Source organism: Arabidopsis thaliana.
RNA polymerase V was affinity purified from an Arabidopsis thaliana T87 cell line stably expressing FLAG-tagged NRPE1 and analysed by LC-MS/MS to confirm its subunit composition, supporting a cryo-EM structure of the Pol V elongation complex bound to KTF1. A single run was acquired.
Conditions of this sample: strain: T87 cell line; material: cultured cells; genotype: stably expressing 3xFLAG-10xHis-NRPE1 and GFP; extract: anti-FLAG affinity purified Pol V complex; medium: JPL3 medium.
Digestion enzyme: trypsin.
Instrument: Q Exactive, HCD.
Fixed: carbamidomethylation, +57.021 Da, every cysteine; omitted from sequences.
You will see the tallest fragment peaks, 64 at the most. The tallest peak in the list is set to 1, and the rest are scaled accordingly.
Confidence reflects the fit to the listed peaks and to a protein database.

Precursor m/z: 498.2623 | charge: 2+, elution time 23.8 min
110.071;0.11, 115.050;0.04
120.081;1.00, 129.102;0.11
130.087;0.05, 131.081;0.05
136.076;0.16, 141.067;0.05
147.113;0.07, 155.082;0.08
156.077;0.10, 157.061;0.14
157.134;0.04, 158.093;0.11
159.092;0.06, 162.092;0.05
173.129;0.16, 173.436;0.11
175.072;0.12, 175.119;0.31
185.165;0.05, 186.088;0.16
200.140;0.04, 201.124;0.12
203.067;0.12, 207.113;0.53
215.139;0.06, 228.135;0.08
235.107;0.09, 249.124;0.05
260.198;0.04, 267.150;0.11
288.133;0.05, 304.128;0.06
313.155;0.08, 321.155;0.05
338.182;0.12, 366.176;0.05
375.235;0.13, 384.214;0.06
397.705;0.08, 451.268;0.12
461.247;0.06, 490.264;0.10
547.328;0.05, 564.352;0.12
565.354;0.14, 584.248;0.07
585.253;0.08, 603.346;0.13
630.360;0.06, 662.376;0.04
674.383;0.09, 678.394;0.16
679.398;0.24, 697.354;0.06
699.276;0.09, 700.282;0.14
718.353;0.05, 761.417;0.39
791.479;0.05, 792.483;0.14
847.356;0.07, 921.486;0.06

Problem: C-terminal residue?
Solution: The residue is arginine (R).

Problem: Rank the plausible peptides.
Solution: SFSALDSLR
Confidence: very high

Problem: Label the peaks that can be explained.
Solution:
120.081	imm. F
158.093	y1-NH3
175.119	y1
207.113	a2
235.107	b2
304.128	b3-H2O
375.235	y3
490.264	y4
603.346	y5
674.383	y6
761.417	y7

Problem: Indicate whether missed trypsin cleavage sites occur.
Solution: Missed sites: 0.

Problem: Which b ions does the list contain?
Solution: b2.

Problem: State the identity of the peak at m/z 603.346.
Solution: m/z 603.346 is labelled y5, which refers to the last 5 residues (LDSLR), charge 1+.